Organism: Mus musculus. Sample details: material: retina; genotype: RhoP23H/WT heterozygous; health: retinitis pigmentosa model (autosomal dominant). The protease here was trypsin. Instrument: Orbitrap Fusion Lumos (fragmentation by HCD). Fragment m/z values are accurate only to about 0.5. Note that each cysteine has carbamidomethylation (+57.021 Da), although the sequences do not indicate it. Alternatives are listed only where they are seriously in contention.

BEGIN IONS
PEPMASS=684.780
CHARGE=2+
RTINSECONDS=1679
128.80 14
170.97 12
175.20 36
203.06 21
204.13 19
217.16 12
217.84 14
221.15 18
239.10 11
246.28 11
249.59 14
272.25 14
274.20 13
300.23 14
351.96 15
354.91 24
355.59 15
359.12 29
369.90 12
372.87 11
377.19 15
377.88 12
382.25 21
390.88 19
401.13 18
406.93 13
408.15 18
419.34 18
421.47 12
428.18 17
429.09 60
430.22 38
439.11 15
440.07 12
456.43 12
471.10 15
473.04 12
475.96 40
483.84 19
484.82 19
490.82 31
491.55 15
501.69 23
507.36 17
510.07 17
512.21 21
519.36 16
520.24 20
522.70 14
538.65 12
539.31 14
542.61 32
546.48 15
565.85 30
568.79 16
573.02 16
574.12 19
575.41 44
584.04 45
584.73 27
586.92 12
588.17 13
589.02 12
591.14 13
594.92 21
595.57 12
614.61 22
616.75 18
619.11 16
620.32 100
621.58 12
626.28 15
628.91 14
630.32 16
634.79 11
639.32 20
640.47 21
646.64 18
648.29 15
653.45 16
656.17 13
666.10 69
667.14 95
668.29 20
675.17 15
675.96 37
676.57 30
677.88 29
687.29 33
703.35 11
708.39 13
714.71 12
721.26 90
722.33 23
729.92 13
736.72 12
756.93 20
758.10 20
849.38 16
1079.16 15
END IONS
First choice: SDSETQTENSDR
Probability correct: 0.99
Alternative assignments: n/a
Molecular formula: C50H81N17O28
Explained intensity: 24%
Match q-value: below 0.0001
Order not fixed by the main ion series: S1-D2, S3-E4, E8-N9, S10-D11
Matched peaks: y1 175.20, b2 203.06, y3 377.19, b4-18 401.13, y8^2 475.96, b5 520.24, y10^2 584.04, y5 620.32, b6-18 630.32, b6 648.29, precursor-18^2 675.96, precursor-17^2 676.57, y6 721.26, y6+i 722.33, y7 849.38